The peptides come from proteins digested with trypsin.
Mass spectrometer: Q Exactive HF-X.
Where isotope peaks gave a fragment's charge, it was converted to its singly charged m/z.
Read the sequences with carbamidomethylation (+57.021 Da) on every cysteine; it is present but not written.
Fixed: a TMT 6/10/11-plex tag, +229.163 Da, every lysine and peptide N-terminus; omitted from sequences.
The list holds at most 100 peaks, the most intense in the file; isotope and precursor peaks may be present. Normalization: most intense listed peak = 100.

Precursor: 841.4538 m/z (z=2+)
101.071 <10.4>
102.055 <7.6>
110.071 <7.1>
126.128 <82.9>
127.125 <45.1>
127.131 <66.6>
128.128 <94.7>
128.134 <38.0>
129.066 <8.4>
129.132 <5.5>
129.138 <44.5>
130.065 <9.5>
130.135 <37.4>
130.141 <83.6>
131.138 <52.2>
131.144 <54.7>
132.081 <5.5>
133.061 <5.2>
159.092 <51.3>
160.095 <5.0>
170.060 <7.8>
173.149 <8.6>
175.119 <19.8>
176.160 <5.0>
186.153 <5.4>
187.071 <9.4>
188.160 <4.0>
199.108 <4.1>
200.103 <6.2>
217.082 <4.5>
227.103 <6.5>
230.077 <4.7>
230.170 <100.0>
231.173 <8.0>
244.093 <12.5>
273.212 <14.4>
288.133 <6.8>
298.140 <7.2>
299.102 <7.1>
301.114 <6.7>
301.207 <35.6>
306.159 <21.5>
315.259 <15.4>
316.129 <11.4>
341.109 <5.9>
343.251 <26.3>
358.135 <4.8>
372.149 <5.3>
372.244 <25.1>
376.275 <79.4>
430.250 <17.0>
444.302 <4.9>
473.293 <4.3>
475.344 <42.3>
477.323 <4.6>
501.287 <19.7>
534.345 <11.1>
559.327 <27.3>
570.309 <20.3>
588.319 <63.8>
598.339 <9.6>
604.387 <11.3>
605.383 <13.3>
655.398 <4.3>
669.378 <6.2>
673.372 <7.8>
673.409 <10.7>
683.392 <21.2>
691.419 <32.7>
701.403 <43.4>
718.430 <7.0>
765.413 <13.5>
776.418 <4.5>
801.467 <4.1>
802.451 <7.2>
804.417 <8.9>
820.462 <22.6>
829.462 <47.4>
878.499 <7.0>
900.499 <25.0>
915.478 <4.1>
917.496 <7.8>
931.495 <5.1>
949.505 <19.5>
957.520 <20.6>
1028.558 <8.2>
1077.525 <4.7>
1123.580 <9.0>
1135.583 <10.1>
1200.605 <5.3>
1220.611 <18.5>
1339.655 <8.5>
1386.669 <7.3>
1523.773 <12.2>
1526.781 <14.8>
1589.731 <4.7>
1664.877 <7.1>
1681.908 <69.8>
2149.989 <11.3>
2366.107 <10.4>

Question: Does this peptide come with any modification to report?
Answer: No modification to report.

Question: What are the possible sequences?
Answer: ITDNMLCAGTK (confident)

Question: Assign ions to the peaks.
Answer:
- 230.170: whole tag
- 128.128: reporter ion
- 130.141: reporter ion
- 126.128: reporter ion
- 376.275: y1
- 1681.908: p
- 127.131: reporter ion
- 131.144: reporter ion
- 131.138: reporter ion
- 127.125: reporter ion
- 129.138: reporter ion
- 128.134: reporter ion
- 130.135: reporter ion
- 559.327: b3
- 343.251: b1
- 315.259: a1
- 765.413: y5
- 605.383: y4
- 534.345: y3
- 1123.580: y8
- 804.417: b5
- 1339.655: y10
- 231.173: whole tag isotope
- 917.496: b6
- 673.372: b4
- 878.499: y6
- 129.132: reporter ion
- 444.302: b2
- 1077.525: b7
- 477.323: y2
- 776.418: a5

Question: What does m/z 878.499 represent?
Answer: The annotation at m/z 878.499 is y6, which stands for the last 6 residues (LCAGTK), charge 1+.

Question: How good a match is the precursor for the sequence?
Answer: The error is -0.8 ppm, given a calculated m/z of 841.4545.

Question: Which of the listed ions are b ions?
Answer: b1, b2, b3, b4, b5, b6 and b7.